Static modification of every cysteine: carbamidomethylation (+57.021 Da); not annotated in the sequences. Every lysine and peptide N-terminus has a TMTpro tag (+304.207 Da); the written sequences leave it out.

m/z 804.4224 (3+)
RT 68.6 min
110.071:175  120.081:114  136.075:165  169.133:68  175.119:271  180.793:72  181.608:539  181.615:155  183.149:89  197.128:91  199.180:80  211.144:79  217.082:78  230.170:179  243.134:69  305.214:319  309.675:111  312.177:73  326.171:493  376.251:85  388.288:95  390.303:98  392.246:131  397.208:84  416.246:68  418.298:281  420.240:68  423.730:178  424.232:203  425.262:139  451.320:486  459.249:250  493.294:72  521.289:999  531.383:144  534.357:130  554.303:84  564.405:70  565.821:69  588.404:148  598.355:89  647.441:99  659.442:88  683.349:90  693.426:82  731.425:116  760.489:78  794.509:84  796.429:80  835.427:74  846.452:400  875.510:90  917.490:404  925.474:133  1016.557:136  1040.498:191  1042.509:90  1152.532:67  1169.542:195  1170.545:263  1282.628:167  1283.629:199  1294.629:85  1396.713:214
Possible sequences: {"SEPLDAVLIEDELEELHR": 0.99}
Chemical formula: C99[13C]7H172N24[15N]2O37; Calculated monoisotopic mass: 2410.2552 Da; Share of listed intensity explained: 49%; Bond coverage: 16 of 17; Measured neutral mass: 2410.245 Da; Residues the ladder does not order: P3-L4
Interpreted peaks:
110.071:175[imm(H)]  120.081:114[?]  136.075:165[?]  169.133:68[?]  175.119:271[y1]  180.793:72[?]  181.608:539[?]  181.615:155[?]  183.149:89[?]  197.128:91[?]  199.180:80[?]  211.144:79[?]  217.082:78[?]  230.170:179[?]  243.134:69[?]  305.214:319[whole tag]  309.675:111[?]  312.177:73[y2]  326.171:493[internal PLD]  376.251:85[?]  388.288:95[?]  390.303:98[?]  392.246:131[b1]  397.208:84[internal PLDA]  416.246:68[?]  418.298:281[?]  420.240:68[?]  423.730:178[?]  424.232:203[?]  425.262:139[y3]  451.320:486[?]  459.249:250[?]  493.294:72[a2]  521.289:999[b2]  531.383:144[?]  534.357:130[?]  554.303:84[y4]  564.405:70[?]  565.821:69[?]  588.404:148[?]  598.355:89[?]  647.441:99[?]  659.442:88[?]  683.349:90[y5]  693.426:82[?]  731.425:116[b4]  760.489:78[?]  794.509:84[?]  796.429:80[y6]  835.427:74[?]  846.452:400[b5]  875.510:90[?]  917.490:404[b6]  925.474:133[y7]  1016.557:136[b7]  1040.498:191[y8]  1042.509:90[?]  1152.532:67[?]  1169.542:195[y9]  1170.545:263[y9 13C]  1282.628:167[y10]  1283.629:199[y10 13C]  1294.629:85[?]  1396.713:214[?]

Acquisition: Sample organism: Homo sapiens. Conditions of this sample: material: Merkel cell carcinoma cells. Proteins were subjected to digestion with trypsin. MS2 spectra: HCD, acquired on Orbitrap Eclipse.